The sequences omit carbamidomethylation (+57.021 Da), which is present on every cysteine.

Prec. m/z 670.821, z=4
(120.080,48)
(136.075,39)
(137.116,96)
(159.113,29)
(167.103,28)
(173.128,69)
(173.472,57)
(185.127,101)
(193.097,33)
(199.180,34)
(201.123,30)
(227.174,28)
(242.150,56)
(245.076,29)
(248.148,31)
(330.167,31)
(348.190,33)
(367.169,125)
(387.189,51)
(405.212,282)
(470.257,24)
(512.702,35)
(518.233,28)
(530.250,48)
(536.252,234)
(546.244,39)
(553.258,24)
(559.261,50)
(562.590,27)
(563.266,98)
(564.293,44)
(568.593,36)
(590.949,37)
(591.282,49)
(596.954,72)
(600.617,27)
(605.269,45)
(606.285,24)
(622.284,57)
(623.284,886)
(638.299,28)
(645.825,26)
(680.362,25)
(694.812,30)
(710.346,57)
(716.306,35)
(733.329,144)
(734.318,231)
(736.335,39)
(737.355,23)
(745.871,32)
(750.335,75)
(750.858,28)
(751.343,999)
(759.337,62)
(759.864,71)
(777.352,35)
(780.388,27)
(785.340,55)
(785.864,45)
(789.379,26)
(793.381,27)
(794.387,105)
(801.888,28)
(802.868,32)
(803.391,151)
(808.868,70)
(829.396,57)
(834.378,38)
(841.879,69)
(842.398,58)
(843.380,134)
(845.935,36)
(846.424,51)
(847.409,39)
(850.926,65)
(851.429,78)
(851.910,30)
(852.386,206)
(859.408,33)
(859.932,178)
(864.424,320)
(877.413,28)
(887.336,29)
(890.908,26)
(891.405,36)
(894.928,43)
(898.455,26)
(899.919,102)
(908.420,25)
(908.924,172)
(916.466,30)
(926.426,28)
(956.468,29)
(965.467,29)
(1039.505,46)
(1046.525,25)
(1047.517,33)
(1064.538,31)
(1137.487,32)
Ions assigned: {"185.13": "y1+ +R[+10.0083]", "348.19": "y2+ +Y", "405.21": "y3+ +G", "536.25": "y4+ +M", "623.28": "y5+ +S", "751.34": "y6+ +Q", "864.42": "y7+ +I", "1064.54": "y9+ +SI", "887.34": "b7+", "512.70": "b8++ +H", "1137.49": "b9+ +L", "694.81": "b11++ +K[+8.0142]D", "759.34": "b12++ +E", "808.87": "b13++ +V", "852.39": "b14++ +S", "568.59": "b14+++", "908.92": "b15++ +I", "606.29": "b15+++", "965.47": "b16++ +I", "518.23": "y4-H2O+", "605.27": "y5-H2O+", "733.33": "y6-H2O+", "734.32": "y6-NH3+", "367.17": "y6-H2O++", "846.42": "y7-H2O+", "1046.53": "y9-H2O+", "1047.52": "y9-NH3+", "248.15": "b2-H2O+", "563.27": "b5-H3PO4+", "926.43": "b8-H3PO4+", "1039.51": "b9-H3PO4+", "645.83": "b11-H3PO4++", "710.35": "b12-H3PO4++", "750.34": "b12-H2O++", "803.39": "b14-H3PO4++", "843.38": "b14-H2O++", "859.93": "b15-H3PO4++", "899.92": "b15-H2O++", "956.47": "b16-H2O++", "173.13": "int. SI-CO", "199.18": "int. II-CO", "201.12": "int. SI", "227.17": "int. II", "242.15": "int. IQ", "245.08": "int. DE", "136.08": "imm. Y"}
Peptide candidates:
* K[+8.0142]ENNS[+79.9663]PEHLK[+8.0142]DEVSIIQSMGYR[+10.0083] (prob. 99%)
Backbone bonds with an ion: 14 of 21 | Protein: Breast cancer type 1 susceptibility protein (BRCA1, P38398) | Taxon: Homo sapiens | Observed mass: 2679.255 Da | Residues whose order the peaks leave open: K1-E7, K10-D11

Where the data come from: Sample source (organism): Homo sapiens. Instrument: Orbitrap Fusion.